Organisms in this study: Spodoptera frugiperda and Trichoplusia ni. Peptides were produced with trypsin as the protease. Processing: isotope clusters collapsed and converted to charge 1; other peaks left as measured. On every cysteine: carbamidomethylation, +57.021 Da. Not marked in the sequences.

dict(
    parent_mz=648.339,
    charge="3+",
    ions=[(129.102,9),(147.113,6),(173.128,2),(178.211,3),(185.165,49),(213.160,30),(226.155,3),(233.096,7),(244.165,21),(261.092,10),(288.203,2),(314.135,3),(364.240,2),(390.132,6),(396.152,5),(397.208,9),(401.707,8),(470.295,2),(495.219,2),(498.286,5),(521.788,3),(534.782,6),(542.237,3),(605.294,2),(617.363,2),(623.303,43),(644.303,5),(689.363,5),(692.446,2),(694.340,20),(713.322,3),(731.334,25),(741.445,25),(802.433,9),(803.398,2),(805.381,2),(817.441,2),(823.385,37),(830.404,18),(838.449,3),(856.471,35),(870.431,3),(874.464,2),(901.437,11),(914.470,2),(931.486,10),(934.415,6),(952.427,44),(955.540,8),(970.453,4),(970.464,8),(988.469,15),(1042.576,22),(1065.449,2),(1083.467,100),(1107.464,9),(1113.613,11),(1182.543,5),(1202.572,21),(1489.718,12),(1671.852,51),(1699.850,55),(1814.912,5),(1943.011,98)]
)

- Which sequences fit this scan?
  {"VTDRGDSVASVDMRPLPK": 0.99}

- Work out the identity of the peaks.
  [(129.102, "y1-18"), (147.113, "y1"), (173.128, "a2"), (226.155, "y2-18"), (244.165, "y2"), (314.135, "b6-17^2+"), (498.286, "int(MRPL)"), (521.788, "y9^2+"), (644.303, "b6"), (713.322, "b7-18"), (731.334, "b7"), (741.445, "y6"), (830.404, "b8"), (838.449, "y7-18"), (856.471, "y7"), (901.437, "b9"), (955.540, "y8"), (970.464, "b10-18"), (988.469, "b10"), (1042.576, "y9"), (1113.613, "y10"), (1202.572, "b12"), (1489.718, "b14"), (1671.852, "a16"), (1699.850, "b16"), (1943.011, "parent")]

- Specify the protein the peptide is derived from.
  non-specific serine/threonine protein kinase (LOC113492740, A0A7E5VD04, Trichoplusia ni), residues 20 to 37.

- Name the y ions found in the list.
  y1, y2, y6, y7, y8, y9 and y10.

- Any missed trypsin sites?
  Yes, 1: after R4.

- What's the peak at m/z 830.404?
  m/z 830.404 is b8: the first 8 residues (VTDRGDSV), charge 1+.